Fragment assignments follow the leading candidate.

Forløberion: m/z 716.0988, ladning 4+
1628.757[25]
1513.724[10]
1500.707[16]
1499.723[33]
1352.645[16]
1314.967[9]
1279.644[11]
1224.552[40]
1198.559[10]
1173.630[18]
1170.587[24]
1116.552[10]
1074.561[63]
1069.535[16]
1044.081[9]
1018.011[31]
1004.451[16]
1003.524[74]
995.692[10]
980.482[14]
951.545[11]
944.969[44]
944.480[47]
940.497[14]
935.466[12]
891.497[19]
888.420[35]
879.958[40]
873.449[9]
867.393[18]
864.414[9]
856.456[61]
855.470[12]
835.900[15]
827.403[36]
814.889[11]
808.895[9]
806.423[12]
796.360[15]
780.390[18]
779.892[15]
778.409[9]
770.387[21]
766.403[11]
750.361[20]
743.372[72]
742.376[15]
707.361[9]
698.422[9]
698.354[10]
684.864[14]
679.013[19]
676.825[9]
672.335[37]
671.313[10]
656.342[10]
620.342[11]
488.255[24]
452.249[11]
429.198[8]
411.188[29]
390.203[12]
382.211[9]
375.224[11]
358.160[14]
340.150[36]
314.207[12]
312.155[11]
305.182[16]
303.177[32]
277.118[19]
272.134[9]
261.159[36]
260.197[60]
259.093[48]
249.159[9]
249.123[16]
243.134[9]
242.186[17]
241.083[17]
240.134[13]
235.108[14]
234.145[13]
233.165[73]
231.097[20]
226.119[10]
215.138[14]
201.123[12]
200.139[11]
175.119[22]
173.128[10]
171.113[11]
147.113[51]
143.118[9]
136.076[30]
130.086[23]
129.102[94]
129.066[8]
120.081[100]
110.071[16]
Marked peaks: nothing assigned
Call: no peptide assigned
Measured neutral mass: 2860.366 Da

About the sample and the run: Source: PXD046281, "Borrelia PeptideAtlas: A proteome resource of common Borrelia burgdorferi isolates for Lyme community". The sample analysed here came from Borreliella burgdorferi. The sample: run type: fraction series; strain: B31-5A4; extract: total proteome, high pH reversed-phase fractionation; fraction: fraction 6.